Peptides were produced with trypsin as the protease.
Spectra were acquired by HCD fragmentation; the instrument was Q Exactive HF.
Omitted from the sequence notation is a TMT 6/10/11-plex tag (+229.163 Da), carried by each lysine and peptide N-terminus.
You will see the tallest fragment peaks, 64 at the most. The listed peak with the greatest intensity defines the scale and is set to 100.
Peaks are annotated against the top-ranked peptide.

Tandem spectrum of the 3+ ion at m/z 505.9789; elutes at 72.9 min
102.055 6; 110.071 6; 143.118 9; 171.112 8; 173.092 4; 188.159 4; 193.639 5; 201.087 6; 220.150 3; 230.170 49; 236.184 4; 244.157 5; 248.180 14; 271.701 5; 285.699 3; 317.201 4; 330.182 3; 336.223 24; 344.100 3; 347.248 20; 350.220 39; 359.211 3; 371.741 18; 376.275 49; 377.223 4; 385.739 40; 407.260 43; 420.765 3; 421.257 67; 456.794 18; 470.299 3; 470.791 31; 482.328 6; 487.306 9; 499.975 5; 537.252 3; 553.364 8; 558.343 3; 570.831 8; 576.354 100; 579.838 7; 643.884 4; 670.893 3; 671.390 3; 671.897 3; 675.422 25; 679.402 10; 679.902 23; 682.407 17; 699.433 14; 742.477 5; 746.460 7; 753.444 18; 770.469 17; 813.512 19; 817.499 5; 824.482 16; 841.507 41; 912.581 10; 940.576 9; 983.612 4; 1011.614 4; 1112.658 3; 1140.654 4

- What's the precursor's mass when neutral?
  1514.915 Da, obtained as 3 × (m/z − 1.00728).

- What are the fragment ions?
  376.275 y1 +K | 576.354 y3 +AE | 675.422 y4 +V | 746.460 y5 +A | 671.390 b5 | 770.469 b6 +V | 841.507 b7 +A | 940.576 b8 +V | 1011.614 b9 +A | 1140.654 b10 +E | 487.306 y2-H2O | 244.157 y2-H2O^2 | 558.343 y3-H2O | 983.612 a9 | 1112.658 a10 | 499.975 precursor-H2O^3 | 102.055 imm E | 230.170 cleaved tag

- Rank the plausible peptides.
  AEAAVVAVAEK (highly likely, 90%)

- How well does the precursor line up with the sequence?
  m/z calculated: 505.9764. Resulting error: +4.9 ppm.

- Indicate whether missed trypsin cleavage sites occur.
  Missed cleavages: none.

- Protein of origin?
  Selenoprotein H (SELENOH, Q8IZQ5), residues 10 to 20.

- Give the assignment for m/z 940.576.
  At m/z 940.576: b8, corresponding to the first 8 residues (AEAAVVAV), charge 1+.